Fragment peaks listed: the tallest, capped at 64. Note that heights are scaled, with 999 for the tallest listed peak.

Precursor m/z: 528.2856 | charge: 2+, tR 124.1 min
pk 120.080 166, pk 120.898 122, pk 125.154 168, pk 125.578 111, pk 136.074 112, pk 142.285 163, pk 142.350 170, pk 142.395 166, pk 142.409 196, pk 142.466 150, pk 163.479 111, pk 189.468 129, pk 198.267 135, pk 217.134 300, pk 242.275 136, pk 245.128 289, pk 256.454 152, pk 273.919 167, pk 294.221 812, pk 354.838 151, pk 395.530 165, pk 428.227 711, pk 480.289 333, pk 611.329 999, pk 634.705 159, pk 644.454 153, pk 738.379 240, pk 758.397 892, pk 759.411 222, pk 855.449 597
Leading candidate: LSPFMADIR[+6.0201]
Match probability: 99%
Mods: a heavy SILAC label on R9
Molecular formula: C41[13C]6H76N12O13S
Monoisotopic mass: 1054.5577 Da
Precursor error: -1.0 ppm
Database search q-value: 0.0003
Protein match: Filamin-A (FLNA, P21333)
Residues: 656-664
Species: Homo sapiens
Precursor neutral mass: 1054.557 Da
Peaks accounted for:
Imm-F	120.08
PF-CO internal	217.13
PF internal	245.13
y2+	294.22
y7++	428.23
y4+	480.29
y5+	611.33
y6+	758.40
y7+	855.45

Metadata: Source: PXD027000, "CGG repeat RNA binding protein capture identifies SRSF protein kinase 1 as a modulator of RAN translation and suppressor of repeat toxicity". Sample species: Homo sapiens. The sample: strain: HEK293T; material: cells; extract: FLAG pull-down of PP7-tagged RNA. The protease used was trypsin. Instrument and fragmentation method: Orbitrap Fusion, HCD.